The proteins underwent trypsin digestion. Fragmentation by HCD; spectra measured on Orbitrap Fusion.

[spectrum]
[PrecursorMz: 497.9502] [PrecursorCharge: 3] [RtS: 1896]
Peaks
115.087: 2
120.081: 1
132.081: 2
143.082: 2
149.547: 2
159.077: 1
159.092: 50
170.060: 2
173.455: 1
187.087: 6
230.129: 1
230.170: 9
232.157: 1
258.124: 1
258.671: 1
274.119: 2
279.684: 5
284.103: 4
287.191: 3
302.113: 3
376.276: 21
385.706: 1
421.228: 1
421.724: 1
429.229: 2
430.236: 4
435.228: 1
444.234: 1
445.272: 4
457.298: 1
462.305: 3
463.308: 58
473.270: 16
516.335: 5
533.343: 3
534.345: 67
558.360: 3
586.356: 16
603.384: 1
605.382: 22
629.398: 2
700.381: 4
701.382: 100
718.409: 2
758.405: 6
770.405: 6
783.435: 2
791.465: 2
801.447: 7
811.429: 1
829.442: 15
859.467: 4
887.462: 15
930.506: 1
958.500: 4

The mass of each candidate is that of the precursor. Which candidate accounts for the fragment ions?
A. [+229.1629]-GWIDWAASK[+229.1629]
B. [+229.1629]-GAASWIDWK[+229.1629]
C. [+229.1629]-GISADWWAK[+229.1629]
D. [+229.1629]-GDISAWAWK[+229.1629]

Answer: A
Matched b and y ions per candidate: 12 for A, 3 for B, 3 for C and 4 for D.

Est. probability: 0.99
Peak labels:
y1	376.28
y2	463.31
y2(2+)	232.16
y3	534.35
y4	605.38
y5	791.47
b1	287.19
b2	473.27
b3	586.36
b4	701.38
b5	887.46
b6	958.50
y3-H2O	516.34
y3-H2O(2+)	258.67
a2	445.27
a3	558.36
a5	859.47
a6	930.51
int. AA-CO	115.09
int. AA	143.08
int. AS	159.08
int. WA-CO	230.13
int. WA	258.12
int. DW-CO	274.12
int. DW	302.11
imm. W	159.09
cleaved tag	230.17